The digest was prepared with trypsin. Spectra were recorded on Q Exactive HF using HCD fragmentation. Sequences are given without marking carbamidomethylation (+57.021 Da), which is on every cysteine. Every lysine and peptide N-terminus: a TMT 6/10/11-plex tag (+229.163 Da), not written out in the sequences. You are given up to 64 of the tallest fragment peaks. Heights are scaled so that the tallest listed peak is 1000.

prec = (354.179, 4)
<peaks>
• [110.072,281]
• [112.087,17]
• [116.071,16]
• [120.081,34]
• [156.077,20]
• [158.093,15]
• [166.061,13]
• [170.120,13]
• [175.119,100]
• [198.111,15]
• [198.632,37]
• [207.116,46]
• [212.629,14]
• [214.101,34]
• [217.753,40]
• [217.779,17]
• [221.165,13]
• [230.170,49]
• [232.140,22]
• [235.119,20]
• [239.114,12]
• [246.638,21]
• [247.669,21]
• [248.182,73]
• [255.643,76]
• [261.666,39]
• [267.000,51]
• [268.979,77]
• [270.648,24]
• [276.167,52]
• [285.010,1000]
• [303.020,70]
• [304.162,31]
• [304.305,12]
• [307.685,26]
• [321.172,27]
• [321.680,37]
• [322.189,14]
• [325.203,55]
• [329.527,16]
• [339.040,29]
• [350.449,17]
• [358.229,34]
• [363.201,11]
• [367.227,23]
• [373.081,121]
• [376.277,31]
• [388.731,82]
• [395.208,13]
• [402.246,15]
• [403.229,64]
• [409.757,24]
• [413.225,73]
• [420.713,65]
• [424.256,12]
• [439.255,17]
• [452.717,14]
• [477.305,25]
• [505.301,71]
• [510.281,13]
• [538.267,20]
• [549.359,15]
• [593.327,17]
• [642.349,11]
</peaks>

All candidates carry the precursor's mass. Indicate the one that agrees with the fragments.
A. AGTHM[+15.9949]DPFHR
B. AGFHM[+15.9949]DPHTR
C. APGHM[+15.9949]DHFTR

Answer B: AGFHM[+15.9949]DPHTR.

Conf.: 99%
Marked peaks:
110.07  immonium H
112.09  immonium R-NH3
120.08  immonium F
158.09  y(1)-NH3
175.12  y(1)
198.11  y(3)-H2O(2+)
207.12  y(3)(2+)
230.17  intact tag
246.64  y(4)-H2O(2+)
255.64  y(4)(2+)
276.17  y(2)
321.68  b(4)(2+)
358.23  b(2)
395.21  y(3)-H2O
413.23  y(3)
452.72  b(6)(2+)
477.31  a(3)
505.30  b(3)
510.28  y(4)
642.35  b(4)